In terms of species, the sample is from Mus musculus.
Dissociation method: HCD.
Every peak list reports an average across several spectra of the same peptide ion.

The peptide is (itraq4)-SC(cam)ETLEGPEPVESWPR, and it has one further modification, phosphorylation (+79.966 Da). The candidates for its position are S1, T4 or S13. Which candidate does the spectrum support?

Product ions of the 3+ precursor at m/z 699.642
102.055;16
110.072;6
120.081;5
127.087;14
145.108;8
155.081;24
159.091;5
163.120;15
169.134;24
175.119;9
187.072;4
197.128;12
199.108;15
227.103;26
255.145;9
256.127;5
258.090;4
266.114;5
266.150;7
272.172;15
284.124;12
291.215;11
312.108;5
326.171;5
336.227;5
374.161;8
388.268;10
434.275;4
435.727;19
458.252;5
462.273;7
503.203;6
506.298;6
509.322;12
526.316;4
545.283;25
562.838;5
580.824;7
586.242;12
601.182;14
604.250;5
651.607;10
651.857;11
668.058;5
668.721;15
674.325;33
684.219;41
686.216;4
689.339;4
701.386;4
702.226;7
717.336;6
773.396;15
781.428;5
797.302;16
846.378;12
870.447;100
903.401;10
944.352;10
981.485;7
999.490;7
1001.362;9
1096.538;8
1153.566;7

S1 bears the modification, and the peptide is (itraq4)-S(ph)C(cam)ETLEGPEPVESWPR. b1+ at 312.108 and b3+ at 601.182: consistent with S1, not with T4. S1, not S13, is consistent with y4+ at 545.283, y5+ at 674.325 and y7+ at 870.447.

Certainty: very strong
Fragment annotation:
102.055	immonium E
127.087	internal GP-CO
145.108	cleaved tag
155.081	internal GP
159.091	immonium W
169.134	internal PV-CO
175.119	y1+
187.072	internal EG
197.128	internal PV
199.108	internal PE-CO
227.103	internal PE
255.145	y2-NH3+
266.114	internal EGP-H2O
272.172	y2+
284.124	internal EGP
312.108	b1+
326.171	internal EPV
374.161	b2-H3PO4+
435.727	y7++
458.252	y3+
503.203	b3-H3PO4+
545.283	y4+
601.182	b3+
604.250	b4-H3PO4+
674.325	y5+
684.219	b4-H2O+
689.339	y12-H2O++
702.226	b4+
717.336	b5-H3PO4+
773.396	y6+
797.302	b5-H2O+
846.378	b6-H3PO4+
870.447	y7+
903.401	b7-H3PO4+
944.352	b6+
981.485	y8-H2O+
999.490	y8+
1096.538	y9+
1153.566	y10+